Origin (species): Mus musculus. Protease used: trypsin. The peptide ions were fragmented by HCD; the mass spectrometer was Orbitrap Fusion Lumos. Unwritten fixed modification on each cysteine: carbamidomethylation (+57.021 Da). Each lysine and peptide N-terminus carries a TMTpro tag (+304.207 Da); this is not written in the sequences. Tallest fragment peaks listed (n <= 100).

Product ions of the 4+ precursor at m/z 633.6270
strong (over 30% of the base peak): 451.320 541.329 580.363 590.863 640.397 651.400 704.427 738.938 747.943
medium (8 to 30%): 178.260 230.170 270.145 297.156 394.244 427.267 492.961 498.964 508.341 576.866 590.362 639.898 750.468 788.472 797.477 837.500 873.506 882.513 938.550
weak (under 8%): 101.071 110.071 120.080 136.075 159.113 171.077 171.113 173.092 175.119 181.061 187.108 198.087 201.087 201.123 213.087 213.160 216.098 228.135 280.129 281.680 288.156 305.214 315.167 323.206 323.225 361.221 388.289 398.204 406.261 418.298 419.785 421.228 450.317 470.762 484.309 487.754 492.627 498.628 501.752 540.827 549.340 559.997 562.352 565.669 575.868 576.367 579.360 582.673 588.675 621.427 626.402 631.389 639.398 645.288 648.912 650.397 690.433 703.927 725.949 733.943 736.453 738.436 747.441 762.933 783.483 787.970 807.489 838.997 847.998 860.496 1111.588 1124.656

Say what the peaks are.
101.071: Q immonium
159.113: int. SV-CO
171.113: int. VA
173.092: int. AE-CO
187.108: int. SV
198.087: int. QS-H2O
201.087: int. AE
201.123: int. VT
216.098: int. QS
228.135: int. VQ
270.145: int. SVT-H2O
281.680: y2-H2O(2+)
288.156: int. SVT
297.156: int. VQS-H2O
305.214: intact tag
315.167: int. VQS
406.261: b1
419.785: b2(2+)
451.320: y1
484.309: b3(2+)
541.329: b4(2+)
562.352: y2-H2O
580.363: y2
590.863: b5(2+)
631.389: b6-H2O(2+)
640.397: b6(2+)
651.400: y3
704.427: b7(2+)
738.938: b8-H2O(2+)
747.943: b8(2+)
750.468: y4
788.472: b9-H2O(2+)
797.477: b9(2+)
837.500: y5
838.997: b10-H2O(2+)
847.998: b10(2+)
882.513: b11-H2O(2+)
938.550: y6
1124.656: y8

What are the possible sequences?
* TKENVVQSVTSVAEK - 99%

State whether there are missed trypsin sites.
Missed after K2; count 1.

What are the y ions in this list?
y1, y2, y3, y4, y5, y6 and y8.

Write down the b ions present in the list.
b1, b2, b3, b4, b5, b6, b7, b8, b9 and b10.

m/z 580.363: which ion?
m/z 580.363 is labelled y2, which refers to the last 2 residues (EK), charge 1+.